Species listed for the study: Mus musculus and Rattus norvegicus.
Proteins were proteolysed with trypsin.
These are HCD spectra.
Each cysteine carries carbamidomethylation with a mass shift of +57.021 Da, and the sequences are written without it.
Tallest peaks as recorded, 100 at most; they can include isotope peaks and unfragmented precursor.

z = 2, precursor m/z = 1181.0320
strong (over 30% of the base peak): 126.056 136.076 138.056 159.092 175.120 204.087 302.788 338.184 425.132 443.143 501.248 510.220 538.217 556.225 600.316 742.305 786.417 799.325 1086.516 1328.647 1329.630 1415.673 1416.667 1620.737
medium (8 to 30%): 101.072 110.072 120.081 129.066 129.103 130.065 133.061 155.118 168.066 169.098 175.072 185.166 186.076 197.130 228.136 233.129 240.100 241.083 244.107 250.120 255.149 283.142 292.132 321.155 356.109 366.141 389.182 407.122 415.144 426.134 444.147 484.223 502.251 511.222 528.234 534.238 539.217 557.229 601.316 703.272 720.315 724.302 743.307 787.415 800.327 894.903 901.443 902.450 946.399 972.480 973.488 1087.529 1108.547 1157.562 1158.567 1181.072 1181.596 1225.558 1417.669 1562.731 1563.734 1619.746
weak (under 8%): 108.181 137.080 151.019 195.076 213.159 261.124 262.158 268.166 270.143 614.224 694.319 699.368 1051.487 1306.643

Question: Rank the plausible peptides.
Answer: (pyro)-QEDSIWGFSGNANADSVVYYR
Certainty: 0.99
Competing matches: nothing close

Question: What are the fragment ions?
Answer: 425.132 (b4-18), 501.248 (y3), 443.143 (b4), 136.076 (imm(Y)), 538.217 (b5-18), 175.120 (y1), 600.316 (y4), 742.305 (b6), 1416.667 (y13+i), 799.325 (b7), 159.092 (imm(W)), 786.417 (y6), 1415.673 (y13), 338.184 (y2), 556.225 (b5), 1620.737 (y15+i), 1086.516 (y9), 787.415 (y6+i), 502.251 (y3+i), 743.307 (b6+i), 1157.562 (y10), 901.443 (y7), 800.327 (b7+i), 528.234 (a5), 356.109 (b3), 972.480 (y8), 601.316 (y4+i), 241.083 (b2), 539.217 (b5-18+i), 1158.567 (y10+i), 1619.746 (y15), 120.081 (imm(F)), 902.450 (y7+i), 444.147 (b4+i), 426.134 (b4-18+i), 1417.669 (y13+2i), 557.229 (b5+i), 1563.734 (y14+i), 101.072 (imm(Q)), 973.488 (y8+i), 321.155 (y2-17), 1562.731 (y14), 292.132 (internal GFS), 724.302 (b6-18), 244.107 (internal WG), 484.223 (y3-17), 415.144 (a4), 946.399 (b8), 894.903 (y16-17(2+)), 137.080 (imm(Y)+i)

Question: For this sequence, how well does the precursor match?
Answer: Computed m/z 1181.0246, giving +6.3 ppm error.

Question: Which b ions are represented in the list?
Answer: b2, b3, b4, b5, b6, b7 and b8.

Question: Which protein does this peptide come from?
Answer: Contactin-associated protein-like 4 (Cntnap4, Q99P47, Mus musculus), residues 127 to 147 (other genes whose proteins hold it: 1).

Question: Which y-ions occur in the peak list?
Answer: y1, y2, y3, y4, y6, y7, y8, y9, y10, y13, y14 and y15.